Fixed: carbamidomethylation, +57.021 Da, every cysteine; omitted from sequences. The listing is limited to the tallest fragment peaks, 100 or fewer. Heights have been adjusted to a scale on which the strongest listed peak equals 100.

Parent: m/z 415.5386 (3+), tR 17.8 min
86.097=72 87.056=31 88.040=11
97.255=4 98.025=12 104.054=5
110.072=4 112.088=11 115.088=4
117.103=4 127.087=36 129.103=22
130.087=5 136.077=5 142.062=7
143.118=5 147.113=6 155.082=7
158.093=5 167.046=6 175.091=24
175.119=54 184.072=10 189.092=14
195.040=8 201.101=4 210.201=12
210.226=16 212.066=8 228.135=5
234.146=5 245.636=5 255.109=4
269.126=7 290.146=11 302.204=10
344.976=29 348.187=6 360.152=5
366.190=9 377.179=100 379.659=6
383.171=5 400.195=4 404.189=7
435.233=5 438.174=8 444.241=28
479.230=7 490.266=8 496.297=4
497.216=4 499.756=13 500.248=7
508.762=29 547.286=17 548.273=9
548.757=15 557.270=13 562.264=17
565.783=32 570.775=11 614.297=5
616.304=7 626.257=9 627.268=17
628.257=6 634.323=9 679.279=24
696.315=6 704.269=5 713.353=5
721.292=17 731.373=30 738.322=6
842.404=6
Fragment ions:
175.119,y1 +R
290.146,y2 +D
377.179,y3 +S
189.092,y3^2
490.266,y4 +I
245.636,y4^2
547.286,y5 +G
634.323,y6 +S
731.373,y7 +P
366.190,y7^2
444.241,y8^2 +R
508.762,y9^2 +E
565.783,y10^2 +N
158.093,y1-NH3
360.152,y3-NH3
616.304,y6-H2O
713.353,y7-H2O
435.233,y8-H2O^2
499.756,y9-H2O^2
500.248,y9-NH3^2
557.270,y10-NH3^2
212.066,b2-NH3
497.216,b4-NH3
738.322,b7-NH3
87.056,a1
201.101,a2
400.195,internal NER
86.097,immonium L/I
88.040,immonium D
112.088,immonium R-NH3
Top hit: NNERPSGISDR
Conf.: confident
Also possible: none
Formula: C48H81N19O20
Monoisotopic mass: 1243.5905 Da
Precursor error: +2.8 ppm
Matched intensity: 55%
Cleavages seen: 10 of 10
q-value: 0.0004
Protein: Ig-like domain-containing protein (A0A452SXE1)
Position in protein: 97-107
Observed mass: 1243.594 Da

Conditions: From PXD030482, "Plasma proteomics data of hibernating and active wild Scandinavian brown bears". The sample was taken from Ursus arctos arctos. Conditions of this sample: material: blood plasma (EDTA); extract: 50K MWCO filter permeate. Enzyme used for proteolysis: trypsin. Instrument = Q Exactive HF; fragmentation = HCD.